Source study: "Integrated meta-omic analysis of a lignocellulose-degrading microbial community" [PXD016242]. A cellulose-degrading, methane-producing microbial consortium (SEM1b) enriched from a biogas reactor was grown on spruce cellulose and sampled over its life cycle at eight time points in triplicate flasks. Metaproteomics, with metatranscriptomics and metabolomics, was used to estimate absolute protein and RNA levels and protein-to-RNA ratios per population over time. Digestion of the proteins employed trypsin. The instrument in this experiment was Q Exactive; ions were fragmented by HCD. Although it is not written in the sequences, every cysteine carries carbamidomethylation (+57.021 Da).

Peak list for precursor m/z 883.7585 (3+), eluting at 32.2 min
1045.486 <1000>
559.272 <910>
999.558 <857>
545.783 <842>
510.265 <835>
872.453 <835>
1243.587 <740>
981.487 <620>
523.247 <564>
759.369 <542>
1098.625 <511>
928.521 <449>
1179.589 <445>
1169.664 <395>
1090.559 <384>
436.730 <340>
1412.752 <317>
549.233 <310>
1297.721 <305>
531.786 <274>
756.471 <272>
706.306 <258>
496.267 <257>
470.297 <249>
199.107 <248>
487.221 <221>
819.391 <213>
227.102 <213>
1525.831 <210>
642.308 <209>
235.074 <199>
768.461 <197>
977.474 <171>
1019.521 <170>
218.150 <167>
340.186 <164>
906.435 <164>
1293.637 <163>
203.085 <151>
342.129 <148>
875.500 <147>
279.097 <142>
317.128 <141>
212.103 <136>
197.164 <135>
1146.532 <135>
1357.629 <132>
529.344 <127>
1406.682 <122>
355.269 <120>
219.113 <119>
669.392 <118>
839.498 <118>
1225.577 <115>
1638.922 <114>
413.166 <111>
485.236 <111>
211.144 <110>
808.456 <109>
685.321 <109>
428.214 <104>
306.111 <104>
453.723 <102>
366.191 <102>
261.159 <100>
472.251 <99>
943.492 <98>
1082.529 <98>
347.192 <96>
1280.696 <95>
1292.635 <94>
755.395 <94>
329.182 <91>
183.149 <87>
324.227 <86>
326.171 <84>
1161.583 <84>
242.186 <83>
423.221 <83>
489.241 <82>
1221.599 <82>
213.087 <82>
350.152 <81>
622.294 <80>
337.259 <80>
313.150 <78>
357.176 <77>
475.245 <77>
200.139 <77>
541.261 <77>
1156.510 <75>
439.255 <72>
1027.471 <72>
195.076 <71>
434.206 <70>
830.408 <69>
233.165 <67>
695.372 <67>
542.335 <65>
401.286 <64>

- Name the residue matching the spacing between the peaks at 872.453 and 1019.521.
  A difference of 147.068 is observed; it matches phenylalanine (F), residue mass 147.068.

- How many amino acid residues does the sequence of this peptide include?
  Residue count: 24.

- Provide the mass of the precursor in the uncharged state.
  2648.254 Da, obtained as 3 × (m/z − 1.00728).

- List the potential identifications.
  SM[+15.9949]AKDPIIFAMANPTPEIM[+15.9949]PDEAK - 99%

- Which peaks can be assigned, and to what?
  1045.486 [y9]; 559.272 [y5]; 545.783 [b10++]; 510.265 [b9++]; 872.453 [b8]; 1243.587 [y11]; 981.487 [y9-CH4SO]; 523.247 [y9++]; 759.369 [b7]; 1179.589 [y11-CH4SO]; 1090.559 [b10]; 436.730 [b8++]; 549.233 [b5]; 706.306 [y6]; 199.107 [internal PT]; 487.221 [internal PEIM[+15.9949]]; 819.391 [y7]; 227.102 [internal PE]; 642.308 [y6-CH4SO]; 235.074 [b2]; 1019.521 [b9]; 218.150 [y2]; 340.186 [internal PEI]; 1293.637 [y12-CH4SO]; 203.085 [internal AM]; 342.129 [internal PDE]; 317.128 [internal MAN]; 212.103 [internal NP]; 1146.532 [y10]; 1357.629 [y12]; 1406.682 [b13]; 219.113 [internal FA]; 1225.577 [y11-H2O]; 413.166 [internal PDEA]; 485.236 [b5-CH4SO]; 211.144 [internal PI]; 808.456 [b8-CH4SO]; 685.321 [internal PTPEIM[+15.9949]]; 428.214 [b8-NH3++]; 306.111 [b3]; 261.159 [internal IF]; 1082.529 [y10-CH4SO]; 347.192 [y3]; 1292.635 [b12]; 755.395 [y7-CH4SO]; 329.182 [y3-H2O]; 183.149 [internal PI-CO]; 324.227 [internal PII]; 326.171 [internal DPI]; 1221.599 [b11]; 213.087 [internal DP]; 350.152 [internal FAM]; 622.294 [y11++]; 313.150 [internal NPT]; 200.139 [y2-H2O]; 541.261 [y5-H2O]; 439.255 [internal DPII]; 1027.471 [y9-H2O]; 434.206 [b4]; 233.165 [internal IF-CO]; 695.372 [b7-CH4SO]; 542.335 [internal PIIFA]

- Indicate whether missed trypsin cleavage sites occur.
  The enzyme failed to cut after K4, giving a count of 1.

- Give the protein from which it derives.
  Malic protein NAD-binding protein (Cthe_0344, A3DCA3, Acetivibrio thermocellus), residues 273 to 296.